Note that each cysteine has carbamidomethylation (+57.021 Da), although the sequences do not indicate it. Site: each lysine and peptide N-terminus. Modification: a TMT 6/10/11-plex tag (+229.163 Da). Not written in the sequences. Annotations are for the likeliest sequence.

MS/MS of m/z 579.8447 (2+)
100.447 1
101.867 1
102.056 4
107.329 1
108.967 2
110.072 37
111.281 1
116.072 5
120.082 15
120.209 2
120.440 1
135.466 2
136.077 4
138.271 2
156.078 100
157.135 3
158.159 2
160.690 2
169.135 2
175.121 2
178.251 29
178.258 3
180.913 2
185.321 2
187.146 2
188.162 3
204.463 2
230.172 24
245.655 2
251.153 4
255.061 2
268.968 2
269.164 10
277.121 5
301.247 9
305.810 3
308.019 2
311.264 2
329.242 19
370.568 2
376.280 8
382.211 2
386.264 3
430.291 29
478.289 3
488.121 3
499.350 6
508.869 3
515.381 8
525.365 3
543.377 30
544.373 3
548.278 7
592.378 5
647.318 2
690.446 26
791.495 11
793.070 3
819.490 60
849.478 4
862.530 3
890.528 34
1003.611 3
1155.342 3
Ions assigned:
- 156.078: y1+ +H
- 269.164: y2+ +L
- 329.242: b1+ +V
- 430.291: b2+ +T
- 543.377: b3+ +I
- 690.446: b4+ +F
- 819.490: b5+ +E
- 890.528: b6+ +A
- 1003.611: b7+ +L
- 251.153: y2-H2O+
- 525.365: b3-H2O+
- 301.247: a1+
- 515.381: a3+
- 791.495: a5+
- 862.530: a6+
- 277.121: internal-FE
- 102.056: E immonium
- 110.072: H immonium
- 120.082: F immonium
- 230.172: intact tag
ID: VTIFEALH
Match probability: 99%
Elemental formula: C52[13C]4H88N11[15N]O14
Theoretical neutral mass: 1157.6647 Da
Explained intensity: 75%
Backbone bonds with an ion: 7 of 7
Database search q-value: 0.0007
Cleavage: one end was not made by the enzyme
Order not shown by the fragments: none

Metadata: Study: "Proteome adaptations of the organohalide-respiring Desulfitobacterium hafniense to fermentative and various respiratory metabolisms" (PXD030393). The biological source of the sample is Desulfitobacterium hafniense DCB-2. Conditions of this sample: strain: DCB-2; material: cells; extract: OFF-Gel peptide fraction; fraction: 06. Digestion enzyme: trypsin. The instrument in this experiment was Orbitrap Fusion Lumos; ions were fragmented by HCD.